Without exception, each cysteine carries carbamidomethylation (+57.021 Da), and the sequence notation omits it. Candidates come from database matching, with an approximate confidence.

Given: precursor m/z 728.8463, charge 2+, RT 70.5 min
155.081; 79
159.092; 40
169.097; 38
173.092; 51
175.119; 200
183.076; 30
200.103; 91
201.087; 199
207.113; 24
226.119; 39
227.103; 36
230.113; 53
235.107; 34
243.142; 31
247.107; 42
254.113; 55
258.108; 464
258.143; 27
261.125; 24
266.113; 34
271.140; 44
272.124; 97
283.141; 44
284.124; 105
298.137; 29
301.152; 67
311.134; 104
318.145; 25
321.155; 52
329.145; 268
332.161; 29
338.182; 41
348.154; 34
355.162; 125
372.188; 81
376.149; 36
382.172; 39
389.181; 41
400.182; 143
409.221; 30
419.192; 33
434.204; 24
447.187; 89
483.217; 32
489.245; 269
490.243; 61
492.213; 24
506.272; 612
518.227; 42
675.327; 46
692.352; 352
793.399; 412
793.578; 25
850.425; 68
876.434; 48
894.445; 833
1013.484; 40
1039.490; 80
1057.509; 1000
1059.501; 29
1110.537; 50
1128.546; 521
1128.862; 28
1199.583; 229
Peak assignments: 175.12 (y1), 338.18 (y2), 409.22 (y3), 506.27 (y4), 692.35 (y5), 793.40 (y6), 894.45 (y7), 1057.51 (y8), 1128.55 (y9), 1199.58 (y10), 258.11 (b3), 329.15 (b4), 400.18 (b5), 321.16 (y2-NH3), 489.25 (y4-NH3), 675.33 (y5-NH3), 876.43 (y7-H2O), 1039.49 (y8-H2O), 1110.54 (y9-H2O), 311.13 (b4-H2O), 382.17 (b5-H2O), 230.11 (a3), 301.15 (a4), 372.19 (a5), 169.10 (internal-PA), 173.09 (internal-AE-CO), 183.08 (internal-AE-H2O), 201.09 (internal-AE), 207.11 (internal-AY-CO), 235.11 (internal-AY), 254.11 (internal-AEA-H2O), 272.12 (internal-AEA), 332.16 (internal-PAY), 389.18 (internal-TTW), 159.09 (Imm-W)
Proposed peptide: GAEAAYTTWPAYR
How sure: very strong, 99%
Modified residues: none | Calculated mass: 1455.6783 Da | Share of listed intensity explained: 83% | Species: Cupriavidus metallidurans

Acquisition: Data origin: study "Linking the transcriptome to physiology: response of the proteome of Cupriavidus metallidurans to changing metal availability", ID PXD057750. The sample material stems from Cupriavidus metallidurans CH34. The sample: medium: Tris-buffered mineral salt medium with sodium gluconate. Protein digestion was performed with trypsin. Instrument used: Orbitrap Exploris 480. Fragmentation used: HCD.